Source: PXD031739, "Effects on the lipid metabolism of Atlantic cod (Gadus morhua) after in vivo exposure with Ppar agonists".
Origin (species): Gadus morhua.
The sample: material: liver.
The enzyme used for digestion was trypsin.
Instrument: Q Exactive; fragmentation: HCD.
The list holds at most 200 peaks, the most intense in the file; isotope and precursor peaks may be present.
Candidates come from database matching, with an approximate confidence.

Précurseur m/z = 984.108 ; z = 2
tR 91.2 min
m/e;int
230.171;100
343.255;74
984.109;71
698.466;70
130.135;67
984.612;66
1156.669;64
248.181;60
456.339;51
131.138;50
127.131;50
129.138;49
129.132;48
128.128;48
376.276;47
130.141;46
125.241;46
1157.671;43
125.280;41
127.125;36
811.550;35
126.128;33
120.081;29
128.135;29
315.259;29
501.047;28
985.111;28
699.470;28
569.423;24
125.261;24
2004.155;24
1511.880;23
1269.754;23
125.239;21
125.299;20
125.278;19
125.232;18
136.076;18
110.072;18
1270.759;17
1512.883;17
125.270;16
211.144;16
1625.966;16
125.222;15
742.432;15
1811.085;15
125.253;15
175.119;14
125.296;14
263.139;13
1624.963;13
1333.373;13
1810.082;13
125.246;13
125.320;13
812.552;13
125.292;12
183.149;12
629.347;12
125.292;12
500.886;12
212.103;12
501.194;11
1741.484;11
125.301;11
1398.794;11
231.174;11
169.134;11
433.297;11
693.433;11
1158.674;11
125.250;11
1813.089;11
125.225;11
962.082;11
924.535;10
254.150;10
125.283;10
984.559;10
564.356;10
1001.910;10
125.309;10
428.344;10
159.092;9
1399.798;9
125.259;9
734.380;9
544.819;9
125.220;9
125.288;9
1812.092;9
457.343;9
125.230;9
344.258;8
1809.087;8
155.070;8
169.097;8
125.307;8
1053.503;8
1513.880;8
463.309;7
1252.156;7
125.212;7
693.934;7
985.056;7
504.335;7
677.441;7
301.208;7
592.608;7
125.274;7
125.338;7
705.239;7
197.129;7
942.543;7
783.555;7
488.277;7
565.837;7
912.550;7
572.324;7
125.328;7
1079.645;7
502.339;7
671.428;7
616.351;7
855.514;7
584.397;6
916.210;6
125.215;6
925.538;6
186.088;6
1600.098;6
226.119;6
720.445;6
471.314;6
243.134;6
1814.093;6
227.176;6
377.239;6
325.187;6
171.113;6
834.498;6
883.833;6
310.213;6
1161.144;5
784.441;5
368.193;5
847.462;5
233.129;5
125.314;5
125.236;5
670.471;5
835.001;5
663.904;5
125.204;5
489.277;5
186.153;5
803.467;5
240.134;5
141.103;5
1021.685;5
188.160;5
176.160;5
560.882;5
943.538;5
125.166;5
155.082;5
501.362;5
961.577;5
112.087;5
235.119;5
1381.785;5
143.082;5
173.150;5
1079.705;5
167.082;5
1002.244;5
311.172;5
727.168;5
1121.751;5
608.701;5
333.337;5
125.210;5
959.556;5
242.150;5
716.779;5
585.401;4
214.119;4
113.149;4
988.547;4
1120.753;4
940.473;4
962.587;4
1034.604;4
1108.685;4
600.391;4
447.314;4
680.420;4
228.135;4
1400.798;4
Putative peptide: (tmt)-LILELPLVIGTSGLGSR - 0.90
Modifications: a TMT 6/10/11-plex tag on the N-terminus
Chemical formula: C87[13C]4H160N21[15N]O25
Explained intensity: 50%
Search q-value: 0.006
Taxon: Gadus morhua
Assignments:
| m/z | ion |
|---|---|
| 175.119 | y1 |
| 734.380 | y8 |
| 847.462 | y9 |
| 1156.669 | y12 |
| 1269.754 | y13 |
| 1398.794 | y14 |
| 1511.880 | y15 |
| 1624.963 | y16 |
| 343.255 | b1 |
| 456.339 | b2 |
| 569.423 | b3 |
| 698.466 | b4 |
| 811.550 | b5 |
| 1021.685 | b7 |
| 1120.753 | b8 |
| 315.259 | a1 |
| 428.344 | a2 |
| 670.471 | a4 |
| 783.555 | a5 |
| 984.109 | precursor 2+ |
| 228.135 | int(GLG) |
| 310.213 | int(PLV) |
| 112.087 | Imm-R-NH3 |
| 230.171 | cleaved tag |
| 126.128 | reporter |
| 127.125 | reporter |
| 127.131 | reporter |
| 128.128 | reporter |
| 128.135 | reporter |
| 129.132 | reporter |
| 129.138 | reporter |
| 130.135 | reporter |
| 130.141 | reporter |
| 131.138 | reporter |
| 231.174 | cleaved tag isotope |
| 344.258 | b1 isotope |
| 457.343 | b2 isotope |
| 699.470 | b4 isotope |
| 812.552 | b5 isotope |
| 984.612 | precursor 2+ isotope |
| 985.111 | precursor 2+ 2nd isotope |
| 1121.751 | b8 isotope |
| 1157.671 | y12 isotope |
| 1158.674 | y12 2nd isotope |
| 1270.759 | y13 isotope |
| 1399.798 | y14 isotope |
| 1400.798 | y14 2nd isotope |
| 1512.883 | y15 isotope |
| 1513.880 | y15 2nd isotope |
| 1625.966 | y16 isotope |